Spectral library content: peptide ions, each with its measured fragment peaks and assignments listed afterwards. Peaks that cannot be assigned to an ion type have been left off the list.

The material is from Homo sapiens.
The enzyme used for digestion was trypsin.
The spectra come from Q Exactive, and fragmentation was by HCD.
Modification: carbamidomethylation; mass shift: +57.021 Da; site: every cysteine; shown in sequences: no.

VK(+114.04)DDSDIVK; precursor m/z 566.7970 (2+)
129.1028  69 y_1-H2O, 130.0868  42 y_1-NH3, 147.1133  100 y_1,
228.1713  5 y_2-H2O, 246.1816  39 y_2, 342.2140  10 b_2,
359.2662  15 y_3, 431.1786  4 internal DSDI, 433.1211  23 internal DDSD,
457.2422  5 b_3, 517.2635  33 y_8^2, 561.3264  14 y_5,
676.3535  17 y_6, 756.3178  5 b_6-H2O, 774.3289  15 b_6,
791.3800  76 y_7, 859.4171  6 a_7, 869.4030  4 b_7-H2O,
887.4143  16 b_7, 1033.5156  13 y_8
Confidence in the match: secure